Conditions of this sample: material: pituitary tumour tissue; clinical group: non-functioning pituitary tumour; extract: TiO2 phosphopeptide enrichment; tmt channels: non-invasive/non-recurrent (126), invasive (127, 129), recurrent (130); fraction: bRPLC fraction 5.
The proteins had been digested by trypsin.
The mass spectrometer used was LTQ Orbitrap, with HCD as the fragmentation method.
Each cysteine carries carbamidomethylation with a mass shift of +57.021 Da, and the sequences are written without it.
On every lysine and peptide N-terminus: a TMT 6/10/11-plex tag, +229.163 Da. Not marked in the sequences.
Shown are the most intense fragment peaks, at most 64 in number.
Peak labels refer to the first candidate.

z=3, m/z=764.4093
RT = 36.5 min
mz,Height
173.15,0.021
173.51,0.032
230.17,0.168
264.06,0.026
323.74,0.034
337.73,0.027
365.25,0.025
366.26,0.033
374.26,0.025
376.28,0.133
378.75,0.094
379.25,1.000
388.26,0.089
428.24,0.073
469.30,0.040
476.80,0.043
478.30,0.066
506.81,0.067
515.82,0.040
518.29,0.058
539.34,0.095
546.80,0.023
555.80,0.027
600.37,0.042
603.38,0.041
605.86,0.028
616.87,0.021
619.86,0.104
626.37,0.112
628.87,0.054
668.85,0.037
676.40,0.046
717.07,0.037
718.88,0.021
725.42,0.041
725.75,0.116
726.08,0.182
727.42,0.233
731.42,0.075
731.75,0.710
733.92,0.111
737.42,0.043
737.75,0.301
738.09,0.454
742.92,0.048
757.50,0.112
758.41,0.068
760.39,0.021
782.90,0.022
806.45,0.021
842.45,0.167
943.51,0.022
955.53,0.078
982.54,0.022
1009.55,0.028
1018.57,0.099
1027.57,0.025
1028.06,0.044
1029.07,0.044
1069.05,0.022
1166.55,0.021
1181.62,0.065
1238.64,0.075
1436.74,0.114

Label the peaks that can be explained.
whole tag (230.17) | b2++ (337.73) | y1 (376.28) | b3-H3PO4++ (379.25) | b3++ (428.24) | b5-H3PO4++ (478.30) | b6-H3PO4++ (506.81) | b5-H2O++ (518.29) | y2 (539.34) | b6-H2O++ (546.80) | b6++ (555.80) | b8-H3PO4++ (619.86) | y3 (626.37) | b8++ (668.85) | b9-H3PO4++ (676.40) | y11++ (718.88) | y4 (727.42) | precursor-H3PO4+++ (731.75) | b10-H3PO4++ (733.92) | b3-H3PO4 (757.50) | precursor-H2O+++ (758.41) | y12-H3PO4++ (760.39) | b10++ (782.90) | y5 (842.45) | y6 (955.53) | y8 (1181.62) | y9 (1238.64) | y11 (1436.74)

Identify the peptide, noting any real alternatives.
SKT[Phospho]PTGPELDTSYK
Est. probability: 95%

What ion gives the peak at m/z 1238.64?
The peak at m/z 1238.64 comes from y9, that is, the last 9 residues (GPELDTSYK), charge 1+.

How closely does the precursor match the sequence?
The expected m/z is 764.4095, making the error -0.2 ppm.